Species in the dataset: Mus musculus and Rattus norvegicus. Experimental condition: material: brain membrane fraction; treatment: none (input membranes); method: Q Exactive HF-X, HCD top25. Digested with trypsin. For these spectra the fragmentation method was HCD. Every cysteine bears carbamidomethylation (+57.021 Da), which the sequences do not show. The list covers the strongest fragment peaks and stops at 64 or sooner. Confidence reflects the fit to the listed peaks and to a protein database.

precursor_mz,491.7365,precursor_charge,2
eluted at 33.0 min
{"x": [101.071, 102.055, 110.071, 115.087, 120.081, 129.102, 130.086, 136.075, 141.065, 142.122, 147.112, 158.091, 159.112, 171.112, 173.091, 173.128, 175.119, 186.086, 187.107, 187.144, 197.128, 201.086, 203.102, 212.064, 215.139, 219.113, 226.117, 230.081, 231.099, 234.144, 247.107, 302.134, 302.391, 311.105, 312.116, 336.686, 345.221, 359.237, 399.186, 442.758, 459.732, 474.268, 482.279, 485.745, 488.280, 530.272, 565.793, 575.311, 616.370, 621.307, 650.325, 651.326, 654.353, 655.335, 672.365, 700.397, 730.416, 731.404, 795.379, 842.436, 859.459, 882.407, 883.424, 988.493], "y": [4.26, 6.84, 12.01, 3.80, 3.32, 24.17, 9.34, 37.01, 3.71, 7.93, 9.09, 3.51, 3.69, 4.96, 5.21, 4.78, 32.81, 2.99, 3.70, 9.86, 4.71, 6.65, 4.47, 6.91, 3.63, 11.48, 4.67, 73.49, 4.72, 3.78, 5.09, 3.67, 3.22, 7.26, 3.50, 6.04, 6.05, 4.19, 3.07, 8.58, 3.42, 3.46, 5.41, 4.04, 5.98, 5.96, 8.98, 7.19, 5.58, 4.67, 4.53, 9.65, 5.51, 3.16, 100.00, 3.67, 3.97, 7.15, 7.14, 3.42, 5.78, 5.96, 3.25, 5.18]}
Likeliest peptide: YM[Oxidation]PTEAVR (almost certain)
Modified residues: oxidation on M2; Mass error: -0.5 ppm; Cleavages seen: 5 of 7; Protein's organism: Rattus norvegicus
Ion assignments:
| m/z | ion |
|---|---|
| 672.365 | y6+ |
| 136.075 | Y immonium |
| 175.119 | y1+ |
| 311.105 | b2+ |
| 575.311 | y5+ |
| 102.055 | E immonium |
| 345.221 | y3+ |
| 336.686 | y6++ |
| 654.353 | y6-H2O+ |
| 247.107 | b2-CH4SO+ |
| 302.134 | int TEA |
| 158.091 | y1-NH3+ |
| 474.268 | y4+ |
| 459.732 | precursor-CH4SO++ |
| 655.335 | y6-NH3+ |
| 399.186 | int PTEA |